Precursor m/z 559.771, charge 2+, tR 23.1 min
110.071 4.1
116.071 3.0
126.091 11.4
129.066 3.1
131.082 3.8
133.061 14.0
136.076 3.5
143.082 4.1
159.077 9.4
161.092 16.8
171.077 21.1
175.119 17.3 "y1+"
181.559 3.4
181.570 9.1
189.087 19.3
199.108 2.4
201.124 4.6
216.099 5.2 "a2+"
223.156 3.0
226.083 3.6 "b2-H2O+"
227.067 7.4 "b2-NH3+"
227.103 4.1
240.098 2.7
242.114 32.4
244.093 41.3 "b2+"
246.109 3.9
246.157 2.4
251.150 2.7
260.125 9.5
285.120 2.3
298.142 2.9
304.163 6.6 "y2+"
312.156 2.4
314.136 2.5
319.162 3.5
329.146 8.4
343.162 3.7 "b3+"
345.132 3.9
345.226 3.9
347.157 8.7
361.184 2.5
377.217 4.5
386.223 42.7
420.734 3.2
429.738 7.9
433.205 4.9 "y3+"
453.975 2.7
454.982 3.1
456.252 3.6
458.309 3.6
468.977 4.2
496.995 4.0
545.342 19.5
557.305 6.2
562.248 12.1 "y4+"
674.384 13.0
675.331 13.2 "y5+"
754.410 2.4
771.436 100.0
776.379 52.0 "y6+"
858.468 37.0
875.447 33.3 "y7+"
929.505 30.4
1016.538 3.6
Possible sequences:
* DQVTLEEER	0.99
Chemical formula: C45H75N13O20; Backbone bonds with an ion: 7 of 8; Stretches of unproven order: D1-Q2

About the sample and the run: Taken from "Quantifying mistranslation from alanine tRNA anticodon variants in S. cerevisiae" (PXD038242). The specimen is from Saccharomyces cerevisiae. Sample details: material: cells; medium: medium lacking leucine and uracil. The proteins were cleaved with trypsin. Which instrument and fragmentation? Orbitrap Eclipse and HCD.